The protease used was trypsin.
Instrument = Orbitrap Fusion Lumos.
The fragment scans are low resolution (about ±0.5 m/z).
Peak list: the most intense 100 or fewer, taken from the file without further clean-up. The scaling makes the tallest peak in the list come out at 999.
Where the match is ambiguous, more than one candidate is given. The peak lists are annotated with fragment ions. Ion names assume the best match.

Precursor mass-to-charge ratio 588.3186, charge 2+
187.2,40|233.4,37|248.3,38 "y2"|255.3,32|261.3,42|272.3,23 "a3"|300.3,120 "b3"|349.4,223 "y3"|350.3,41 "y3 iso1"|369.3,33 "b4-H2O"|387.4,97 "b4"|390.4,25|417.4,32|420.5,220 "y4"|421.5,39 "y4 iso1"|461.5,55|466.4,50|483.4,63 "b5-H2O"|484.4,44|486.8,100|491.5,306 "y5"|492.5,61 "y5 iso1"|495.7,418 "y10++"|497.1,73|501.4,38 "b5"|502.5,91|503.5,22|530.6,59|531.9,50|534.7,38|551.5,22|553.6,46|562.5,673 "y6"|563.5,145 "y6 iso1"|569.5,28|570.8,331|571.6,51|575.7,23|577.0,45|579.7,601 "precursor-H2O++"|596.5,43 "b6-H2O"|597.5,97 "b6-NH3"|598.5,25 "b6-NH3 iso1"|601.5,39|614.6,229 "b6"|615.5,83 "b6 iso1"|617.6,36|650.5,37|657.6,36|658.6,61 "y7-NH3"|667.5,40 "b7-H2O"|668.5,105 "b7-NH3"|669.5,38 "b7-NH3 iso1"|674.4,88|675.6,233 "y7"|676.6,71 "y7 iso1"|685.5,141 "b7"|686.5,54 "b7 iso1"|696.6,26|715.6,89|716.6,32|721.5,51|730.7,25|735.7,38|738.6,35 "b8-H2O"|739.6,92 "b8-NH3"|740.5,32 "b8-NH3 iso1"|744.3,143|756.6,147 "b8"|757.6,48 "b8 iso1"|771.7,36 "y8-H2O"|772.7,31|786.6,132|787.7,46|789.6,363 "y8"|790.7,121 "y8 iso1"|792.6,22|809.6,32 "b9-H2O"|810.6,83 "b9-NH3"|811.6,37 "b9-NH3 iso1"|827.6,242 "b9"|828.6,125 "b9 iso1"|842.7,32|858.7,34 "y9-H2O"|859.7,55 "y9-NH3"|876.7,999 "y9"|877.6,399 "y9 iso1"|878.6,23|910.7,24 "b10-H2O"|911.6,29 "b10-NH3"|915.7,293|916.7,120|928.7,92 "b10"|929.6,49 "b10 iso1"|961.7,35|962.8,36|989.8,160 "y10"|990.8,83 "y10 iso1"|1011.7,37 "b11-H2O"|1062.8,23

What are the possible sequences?
DALSNLAAATTK
Confidence: high
Next best: nothing close

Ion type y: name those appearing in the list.
y2, y3, y4, y5, y6, y7, y8, y9 and y10.

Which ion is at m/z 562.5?
Peak at m/z 562.5, assigned y6: the last 6 residues (AAATTK), charge 1+.